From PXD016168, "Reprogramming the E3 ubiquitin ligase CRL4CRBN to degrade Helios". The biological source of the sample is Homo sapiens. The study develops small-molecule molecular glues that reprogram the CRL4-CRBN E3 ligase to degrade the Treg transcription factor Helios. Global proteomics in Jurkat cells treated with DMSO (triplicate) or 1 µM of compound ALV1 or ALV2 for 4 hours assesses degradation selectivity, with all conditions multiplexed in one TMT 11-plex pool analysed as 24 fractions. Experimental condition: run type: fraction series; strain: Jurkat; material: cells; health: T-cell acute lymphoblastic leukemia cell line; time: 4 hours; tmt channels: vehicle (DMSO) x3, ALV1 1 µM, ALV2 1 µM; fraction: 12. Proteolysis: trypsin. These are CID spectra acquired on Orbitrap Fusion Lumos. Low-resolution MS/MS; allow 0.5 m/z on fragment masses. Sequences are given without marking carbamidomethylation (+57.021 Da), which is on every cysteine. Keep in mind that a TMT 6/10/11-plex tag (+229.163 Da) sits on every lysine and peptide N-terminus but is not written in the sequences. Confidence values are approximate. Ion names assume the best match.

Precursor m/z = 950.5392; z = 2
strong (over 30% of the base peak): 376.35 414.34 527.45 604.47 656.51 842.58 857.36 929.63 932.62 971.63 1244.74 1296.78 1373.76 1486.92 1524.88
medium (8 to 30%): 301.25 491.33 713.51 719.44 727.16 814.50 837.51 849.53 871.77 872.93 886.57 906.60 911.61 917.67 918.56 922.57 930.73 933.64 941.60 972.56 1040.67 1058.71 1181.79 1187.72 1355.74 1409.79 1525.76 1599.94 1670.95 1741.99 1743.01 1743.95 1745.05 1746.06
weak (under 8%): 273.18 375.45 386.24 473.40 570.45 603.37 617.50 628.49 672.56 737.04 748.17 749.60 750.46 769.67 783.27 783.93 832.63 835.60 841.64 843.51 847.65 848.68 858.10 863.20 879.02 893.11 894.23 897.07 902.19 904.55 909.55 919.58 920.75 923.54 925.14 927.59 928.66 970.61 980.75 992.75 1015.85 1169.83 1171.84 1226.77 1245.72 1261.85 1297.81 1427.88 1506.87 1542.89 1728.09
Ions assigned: 1296.78 is b10+ | 929.63 is y6+ | 971.63 is b7+ | 1524.88 is b12+ | 1244.74 is y9+ | 604.47 is y3+ | 842.58 is b6+ | 376.35 is y1+ | 656.51 is b4+ | 1486.92 is y11+ | 527.45 is b3+ | 1373.76 is y10+ | 414.34 is b2+ | 1058.71 is y7+ | 941.60 is parent-H2O++ | 1599.94 is y12+ | 1181.79 is b9+ | 1409.79 is b11+ | 719.44 is y4+ | 713.51 is b5+ | 930.73 is y6+ isotope | 1040.67 is y7-H2O+ or a8+ | 301.25 is b1+ | 491.33 is y2+ | 1187.72 is y8+ | 1525.76 is b12+ isotope | 1355.74 is y10-H2O+ | 814.50 is y5-H2O+ or a6+ | 911.61 is y6-H2O+ | 972.56 is b7+ isotope | 843.51 is b6+ isotope | 1245.72 is y9+ isotope | 628.49 is a4+ | 1169.83 is y8-H2O+ | 1506.87 is b12-H2O+ | 1297.81 is b10+ isotope | 832.63 is y5+ | 473.40 is y2-H2O+ | 1226.77 is y9-H2O+
Sequence: AILEGEEPIDIDK
Probability correct: 0.99
Other possibilities: none
Mods: only the fixed ones; Calculated monoisotopic mass: 1899.0607 Da; Share of listed intensity explained: 68%; From protein: NudC domain-containing protein 3 (NUDCD3, Q8IVD9); Protein positions: 275-287; Organism: Homo sapiens; Neutral mass: 1899.064 Da; Residues whose order the peaks leave open: none